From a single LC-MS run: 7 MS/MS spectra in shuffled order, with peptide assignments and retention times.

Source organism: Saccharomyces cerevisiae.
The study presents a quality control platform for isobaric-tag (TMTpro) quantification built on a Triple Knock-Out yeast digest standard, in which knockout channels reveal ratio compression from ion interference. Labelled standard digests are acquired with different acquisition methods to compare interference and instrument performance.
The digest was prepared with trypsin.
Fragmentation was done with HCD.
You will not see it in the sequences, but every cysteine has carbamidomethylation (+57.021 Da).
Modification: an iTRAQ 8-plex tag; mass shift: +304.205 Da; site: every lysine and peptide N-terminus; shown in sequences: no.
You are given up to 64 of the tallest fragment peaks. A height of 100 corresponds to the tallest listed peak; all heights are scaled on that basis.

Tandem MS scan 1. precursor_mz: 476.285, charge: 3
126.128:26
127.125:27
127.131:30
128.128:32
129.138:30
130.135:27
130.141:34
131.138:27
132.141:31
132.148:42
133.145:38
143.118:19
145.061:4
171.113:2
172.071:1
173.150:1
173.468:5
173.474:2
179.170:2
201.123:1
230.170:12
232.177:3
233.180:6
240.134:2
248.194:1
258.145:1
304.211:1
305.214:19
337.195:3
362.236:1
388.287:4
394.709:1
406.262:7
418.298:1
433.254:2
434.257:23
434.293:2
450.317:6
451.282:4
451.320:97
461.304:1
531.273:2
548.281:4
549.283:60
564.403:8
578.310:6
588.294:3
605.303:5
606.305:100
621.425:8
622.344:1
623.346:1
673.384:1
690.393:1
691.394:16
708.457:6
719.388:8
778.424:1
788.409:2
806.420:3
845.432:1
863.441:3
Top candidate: EDGISGLK
Posterior probability: 0.99
Not ruled out: none close
Fragment annotation: y1 (451.32), y2 (564.40), y3 (621.43), y4 (708.46), b1 (434.26), b2 (549.28), b3 (606.31), b4 (719.39), b5 (806.42), b6 (863.44), y1-NH3 (434.29), b2-H2O (531.27), b3-H2O (588.29), b5-H2O (788.41), b6-H2O (845.43), a1 (406.26), a3 (578.31), a4 (691.39), a5 (778.42), int. GI-CO (143.12), int. SG (145.06), int. GI (171.11), int. IS (201.12), int. GIS-H2O (240.13), int. GIS (258.15), cleaved tag (305.21)
RT (min): 12.0

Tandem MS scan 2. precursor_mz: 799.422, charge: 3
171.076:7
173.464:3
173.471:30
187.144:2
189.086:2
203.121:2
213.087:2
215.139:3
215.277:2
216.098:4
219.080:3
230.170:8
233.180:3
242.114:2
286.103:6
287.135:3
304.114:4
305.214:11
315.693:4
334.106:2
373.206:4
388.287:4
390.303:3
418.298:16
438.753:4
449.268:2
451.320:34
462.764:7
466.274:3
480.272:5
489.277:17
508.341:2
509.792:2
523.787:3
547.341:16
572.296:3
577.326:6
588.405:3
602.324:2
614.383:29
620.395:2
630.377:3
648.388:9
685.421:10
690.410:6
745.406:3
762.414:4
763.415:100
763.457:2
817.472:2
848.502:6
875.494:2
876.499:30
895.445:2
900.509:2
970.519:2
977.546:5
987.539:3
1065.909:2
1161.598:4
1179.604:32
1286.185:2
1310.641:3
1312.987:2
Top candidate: LETDLTSDMVSTNAYK
Posterior probability: 0.99
Not ruled out: none close
Fragment annotation: y1 (451.32), y2 (614.38), y3 (685.42), y5 (900.51), y6 (987.54), b1 (418.30), b2 (547.34), b3 (648.39), b4 (763.42), b5 (876.50), b6 (977.55), b8 (1179.60), b9 (1310.64), y6-NH3 (970.52), b3-H2O (630.38), b4-H2O (745.41), b8-H2O (1161.60), a1 (390.30), a3 (620.40), a5 (848.50), int. TS-H2O (171.08), int. LT-CO (187.14), int. TS (189.09), int. LT (215.14), int. TN (216.10), int. TSD-H2O (286.10), int. TNA (287.14), int. TSD (304.11), int. SDM (334.11), cleaved tag (305.21)
RT (min): 30.3

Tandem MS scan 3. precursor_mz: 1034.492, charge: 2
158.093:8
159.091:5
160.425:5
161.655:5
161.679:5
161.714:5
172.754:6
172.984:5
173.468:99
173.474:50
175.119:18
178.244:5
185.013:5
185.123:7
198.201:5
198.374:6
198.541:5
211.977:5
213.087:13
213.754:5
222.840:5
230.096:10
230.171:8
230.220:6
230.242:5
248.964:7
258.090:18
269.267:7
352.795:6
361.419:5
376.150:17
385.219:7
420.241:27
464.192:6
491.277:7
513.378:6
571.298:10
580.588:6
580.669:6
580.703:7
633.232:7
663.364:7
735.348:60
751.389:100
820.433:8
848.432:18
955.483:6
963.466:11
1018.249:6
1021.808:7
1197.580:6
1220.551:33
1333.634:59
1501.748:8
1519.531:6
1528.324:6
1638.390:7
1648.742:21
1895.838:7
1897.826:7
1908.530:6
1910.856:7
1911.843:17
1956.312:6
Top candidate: DAEDIPCPDYWGGLR
Posterior probability: 0.99
Not ruled out: none close
Fragment annotation: y1 (175.12), y6 (751.39), y8 (963.47), y10 (1220.55), y11 (1333.63), y14 (1648.74), b1 (420.24), b2 (491.28), b4 (735.35), b5 (848.43), y1-NH3 (158.09), y4-NH3 (385.22), y5-NH3 (571.30), a5 (820.43), int. PD (213.09), int. PC-CO (230.10), int. PC (258.09), int. PDY (376.15), int. YWGG (464.19), int. PCPDY (633.23), immonium W (159.09)
RT (min): 27.7

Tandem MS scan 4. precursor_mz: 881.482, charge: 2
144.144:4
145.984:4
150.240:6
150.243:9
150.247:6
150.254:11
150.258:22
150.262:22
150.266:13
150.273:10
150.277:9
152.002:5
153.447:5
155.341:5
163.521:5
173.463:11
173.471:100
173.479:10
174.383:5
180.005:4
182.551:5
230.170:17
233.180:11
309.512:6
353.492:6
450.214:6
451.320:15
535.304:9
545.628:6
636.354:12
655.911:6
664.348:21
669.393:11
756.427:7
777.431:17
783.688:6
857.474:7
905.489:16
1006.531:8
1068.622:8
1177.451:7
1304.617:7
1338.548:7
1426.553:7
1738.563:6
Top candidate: TEELQTSSMK
Posterior probability: 0.99
Not ruled out: none close
Fragment annotation: y1 (451.32), y3 (669.39), y4 (756.43), y5 (857.47), b2 (535.30), b3 (664.35), b4 (777.43), b5 (905.49), b6 (1006.53), a3 (636.35)
RT (min): 8.9

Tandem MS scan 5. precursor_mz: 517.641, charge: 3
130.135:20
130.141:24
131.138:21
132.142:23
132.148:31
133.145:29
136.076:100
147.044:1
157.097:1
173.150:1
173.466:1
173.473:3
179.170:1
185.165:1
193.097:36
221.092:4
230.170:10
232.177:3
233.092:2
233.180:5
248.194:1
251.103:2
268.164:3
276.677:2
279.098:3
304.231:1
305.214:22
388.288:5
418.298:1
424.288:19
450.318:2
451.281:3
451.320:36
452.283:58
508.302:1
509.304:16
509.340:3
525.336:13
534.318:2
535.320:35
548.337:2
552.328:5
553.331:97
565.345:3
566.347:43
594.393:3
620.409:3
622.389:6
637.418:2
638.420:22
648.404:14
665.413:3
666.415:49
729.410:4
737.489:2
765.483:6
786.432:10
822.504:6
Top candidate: FTLVGYDK
Posterior probability: 0.99
Not ruled out: none close
Fragment annotation: y1 (451.32), y2 (566.35), y3 (729.41), y4 (786.43), b1 (452.28), b2 (553.33), b3 (666.42), b4 (765.48), b5 (822.50), y2-H2O (548.34), b2-H2O (535.32), b3-H2O (648.40), a1 (424.29), a2 (525.34), a3 (638.42), a4 (737.49), int. VG (157.10), int. GY-CO (193.10), int. GY (221.09), int. YD-CO (251.10), int. YD (279.10), immonium Y (136.08), cleaved tag (305.21)
RT (min): 26.2

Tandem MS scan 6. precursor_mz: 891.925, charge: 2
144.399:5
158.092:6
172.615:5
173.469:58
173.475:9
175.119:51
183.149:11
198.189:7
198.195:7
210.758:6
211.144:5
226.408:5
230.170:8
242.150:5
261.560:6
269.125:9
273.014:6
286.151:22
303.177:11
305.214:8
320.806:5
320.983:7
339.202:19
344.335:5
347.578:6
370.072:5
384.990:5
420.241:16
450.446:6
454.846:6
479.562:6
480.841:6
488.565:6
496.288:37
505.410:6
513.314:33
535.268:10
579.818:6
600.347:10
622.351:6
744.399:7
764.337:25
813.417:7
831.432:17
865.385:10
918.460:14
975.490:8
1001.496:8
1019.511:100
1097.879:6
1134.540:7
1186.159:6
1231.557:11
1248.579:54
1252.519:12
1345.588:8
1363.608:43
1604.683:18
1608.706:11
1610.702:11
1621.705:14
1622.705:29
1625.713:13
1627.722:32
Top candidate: DDNDTSSGSSPLQR
Posterior probability: 0.99
Not ruled out: none close
Fragment annotation: y1 (175.12), y2 (303.18), y4 (513.31), y5 (600.35), y7 (744.40), y8 (831.43), y9 (918.46), y10 (1019.51), y11 (1134.54), y12 (1248.58), y13 (1363.61), b1 (420.24), b2 (535.27), b4 (764.34), b5 (865.39), y1-NH3 (158.09), y2-NH3 (286.15), y4-NH3 (496.29), y8-H2O (813.42), y10-H2O (1001.50), y12-NH3 (1231.56), y13-H2O (1345.59), b10-H2O (1252.52), int. PL-CO (183.15), int. PL (211.14), int. LQ (242.15), int. PLQ (339.20), cleaved tag (305.21)
RT (min): 4.1

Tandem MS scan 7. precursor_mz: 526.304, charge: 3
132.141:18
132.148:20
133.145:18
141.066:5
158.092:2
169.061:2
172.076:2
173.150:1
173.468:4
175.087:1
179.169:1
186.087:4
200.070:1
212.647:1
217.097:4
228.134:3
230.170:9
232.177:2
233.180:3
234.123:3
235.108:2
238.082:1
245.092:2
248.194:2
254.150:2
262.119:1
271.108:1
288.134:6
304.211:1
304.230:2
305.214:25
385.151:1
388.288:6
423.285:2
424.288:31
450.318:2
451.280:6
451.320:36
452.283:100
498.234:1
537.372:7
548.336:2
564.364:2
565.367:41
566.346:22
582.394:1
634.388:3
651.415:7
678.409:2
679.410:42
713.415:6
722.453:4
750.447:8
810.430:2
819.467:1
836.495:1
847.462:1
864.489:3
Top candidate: FLNANFDK
Posterior probability: 0.99
Not ruled out: none close
Fragment annotation: y1 (451.32), y2 (566.35), y3 (713.42), b1 (452.28), b2 (565.37), b3 (679.41), b4 (750.45), b5 (864.49), y2-H2O (548.34), y4-NH3 (810.43), b5-NH3 (847.46), a1 (424.29), a2 (537.37), a3 (651.42), a4 (722.45), a5 (836.50), int. NA-CO (158.09), int. NA (186.09), int. LN (228.13), int. NF-CO (234.12), int. NF (262.12), cleaved tag (305.21)
RT (min): 25.5